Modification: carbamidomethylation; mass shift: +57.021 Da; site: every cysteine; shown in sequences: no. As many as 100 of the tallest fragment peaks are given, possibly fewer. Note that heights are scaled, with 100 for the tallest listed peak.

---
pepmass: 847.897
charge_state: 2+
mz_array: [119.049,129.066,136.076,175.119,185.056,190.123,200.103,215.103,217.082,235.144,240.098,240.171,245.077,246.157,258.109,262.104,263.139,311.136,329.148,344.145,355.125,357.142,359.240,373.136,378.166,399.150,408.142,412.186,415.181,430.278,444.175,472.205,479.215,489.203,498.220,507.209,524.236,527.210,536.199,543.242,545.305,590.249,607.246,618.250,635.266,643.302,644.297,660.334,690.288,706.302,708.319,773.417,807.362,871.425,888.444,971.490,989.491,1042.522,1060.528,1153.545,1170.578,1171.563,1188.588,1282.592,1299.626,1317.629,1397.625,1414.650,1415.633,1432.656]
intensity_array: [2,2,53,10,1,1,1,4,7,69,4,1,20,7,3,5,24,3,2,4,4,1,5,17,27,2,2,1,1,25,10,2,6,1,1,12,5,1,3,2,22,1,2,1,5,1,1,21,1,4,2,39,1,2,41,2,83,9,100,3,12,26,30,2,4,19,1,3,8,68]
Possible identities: {"YVDEQATDLDDALAR": 0.99}
Modified residues: none
Formula: C71H111N19O29
Matched intensity: 95%
Bonds covered: 13 of 14
Precursor neutral mass: 1693.779 Da
Labelled peaks: y10+ 1060.53, y9+ 989.49, a2+ 235.14, y13+ 1432.66, immonium Y 136.08, y8+ 888.44, y7+ 773.42, y11+ 1188.59, b3+ 378.17, y11-NH3+ 1171.56, y4+ 430.28, b2+ 263.14, y5+ 545.31, y6+ 660.33, int(DE) 245.08, y12+ 1317.63, int(DEQ) 373.14, y11-H2O+ 1170.58, b4+ 507.21, int(DEQA) 444.18, y1+ 175.12, y10-H2O+ 1042.52, y13-NH3+ 1415.63, int(TD) 217.08, y2+ 246.16, a4+ 479.22, b5+ 635.27, y3+ 359.24, int(DEQ-H2O) 355.13, int(EQ-H2O) 240.10, int(VDE) 344.15, b6+ 706.30, y12-H2O+ 1299.63, int(VD) 215.10, y13-H2O+ 1414.65, int(EQ) 258.11, int(EQA-H2O) 311.14, int(VDEQ) 472.21, y8-NH3+ 871.43, int(EQA) 329.15, y13-NH3++ 708.32, int(LDDA) 415.18, int(QA) 200.10, b4-H2O+ 489.20, y6-NH3+ 643.30

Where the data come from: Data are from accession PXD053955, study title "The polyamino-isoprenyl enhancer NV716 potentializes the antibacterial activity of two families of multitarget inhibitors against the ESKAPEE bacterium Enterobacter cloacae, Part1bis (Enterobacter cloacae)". The sample under study is from Enterobacter cloacae. The sample: strain: ATCC 23355; material: cell lysate; extract: streptavidin enrichment of click-labelled proteins. Peptides were produced with trypsin as the protease. The spectra were recorded on Q Exactive Plus. Processing: isotope clusters collapsed and converted to charge 1; other peaks left as measured.